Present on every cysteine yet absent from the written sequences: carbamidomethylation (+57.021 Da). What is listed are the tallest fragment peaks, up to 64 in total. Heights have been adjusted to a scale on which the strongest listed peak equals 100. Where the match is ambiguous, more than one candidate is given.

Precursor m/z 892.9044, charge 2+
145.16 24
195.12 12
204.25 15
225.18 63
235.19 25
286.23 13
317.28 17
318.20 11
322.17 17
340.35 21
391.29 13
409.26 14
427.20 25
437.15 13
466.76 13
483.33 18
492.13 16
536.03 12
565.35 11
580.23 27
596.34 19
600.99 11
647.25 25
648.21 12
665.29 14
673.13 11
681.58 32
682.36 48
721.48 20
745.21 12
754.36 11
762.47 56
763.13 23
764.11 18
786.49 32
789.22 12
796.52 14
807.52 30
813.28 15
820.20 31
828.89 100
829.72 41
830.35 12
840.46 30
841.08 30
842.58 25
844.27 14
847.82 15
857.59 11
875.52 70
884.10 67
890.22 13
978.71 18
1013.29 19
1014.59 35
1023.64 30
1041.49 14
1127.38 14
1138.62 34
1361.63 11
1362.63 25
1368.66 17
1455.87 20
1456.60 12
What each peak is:
- y6, 762.47
- y8 +TD, 978.71
- y14++, 842.58
- b7, 807.52
- b9 +TD, 1023.64
- b10 +D, 1138.62
- b12 +TE, 1368.66
- b14++ +RN, 820.20
- precursor-H2O++, 884.10
Assignment: TGTFREDTDDTERNK
Confidence: near certain
Modified residues: none
Formula: C71H113N23O31
Monoisotopic mass: 1783.7973 Da
Error: -1.7 ppm
Intensity explained: 20%
Bond coverage: 6 of 14
Species: Homo sapiens
Observed mass: 1783.794 Da
Stretches of unproven order: G2-D7, T8-D9, T11-E12, R13-N14

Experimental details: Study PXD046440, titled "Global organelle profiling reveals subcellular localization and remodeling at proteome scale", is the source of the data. The study covers Homo sapiens and Human coronavirus OC43. Experimental condition: strain: HEK293; material: cells. Proteolytic enzyme: trypsin. Data were collected with HCD fragmentation on Orbitrap Fusion Lumos. Fragments were measured at unit resolution, so match them within 0.5 m/z.